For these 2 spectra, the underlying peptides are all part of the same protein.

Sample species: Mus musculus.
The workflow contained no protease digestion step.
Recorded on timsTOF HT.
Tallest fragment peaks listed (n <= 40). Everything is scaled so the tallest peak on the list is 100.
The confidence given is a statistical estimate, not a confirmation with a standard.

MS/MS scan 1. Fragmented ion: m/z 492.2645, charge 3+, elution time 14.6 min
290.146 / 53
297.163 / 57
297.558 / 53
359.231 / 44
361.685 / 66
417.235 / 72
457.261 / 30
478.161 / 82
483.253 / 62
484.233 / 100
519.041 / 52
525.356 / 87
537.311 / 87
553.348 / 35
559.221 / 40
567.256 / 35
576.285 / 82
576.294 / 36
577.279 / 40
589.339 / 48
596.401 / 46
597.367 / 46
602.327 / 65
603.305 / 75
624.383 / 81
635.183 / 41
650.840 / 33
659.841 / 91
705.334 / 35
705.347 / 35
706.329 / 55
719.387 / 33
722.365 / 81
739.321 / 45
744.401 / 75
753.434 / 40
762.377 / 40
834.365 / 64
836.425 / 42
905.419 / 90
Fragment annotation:
290.146: y2 +DR
297.163: y4(2+) +FR
722.365: y5 +E
361.685: y5(2+)
603.305: y10(2+)
659.841: y11(2+) +L
553.348: b5
624.383: b6 +A
753.434: b7 +E
650.840: b11(2+)
576.285: y4-17
705.334: y5-17
834.365: y6-17
905.419: y7-17
525.356: a5
Sequence: RLSPVAEEFRDR (secure, 99%)

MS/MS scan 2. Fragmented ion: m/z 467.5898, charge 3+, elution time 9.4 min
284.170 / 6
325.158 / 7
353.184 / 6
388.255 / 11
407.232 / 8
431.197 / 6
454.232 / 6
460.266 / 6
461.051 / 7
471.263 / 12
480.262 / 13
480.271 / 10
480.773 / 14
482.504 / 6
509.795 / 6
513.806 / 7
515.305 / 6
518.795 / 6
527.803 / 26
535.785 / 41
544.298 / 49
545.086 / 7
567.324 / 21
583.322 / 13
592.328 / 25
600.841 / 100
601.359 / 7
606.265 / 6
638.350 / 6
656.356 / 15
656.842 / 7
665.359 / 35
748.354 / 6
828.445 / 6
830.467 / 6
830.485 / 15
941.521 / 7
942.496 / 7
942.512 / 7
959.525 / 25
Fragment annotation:
388.255: y3 +KLQ
830.485: y7
959.525: y8 +E
480.271: y8(2+)
544.298: y9(2+) +Q
600.841: y10(2+) +L
665.359: y11(2+) +E
407.232: y7-17(2+)
941.521: y8-18
942.496: y8-17
471.263: y8-18(2+)
535.785: y9-17(2+)
592.328: y10-17(2+)
656.356: y11-18(2+)
656.842: y11-17(2+)
Sequence: AELQESARQKLQ (secure, 99%)

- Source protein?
  Apolipoprotein A-I (Apoa1, Q00623).

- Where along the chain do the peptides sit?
  AELQESARQKLQ (147-158), RLSPVAEEFRDR (163-174).

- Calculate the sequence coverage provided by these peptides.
  24/264 residues (9%).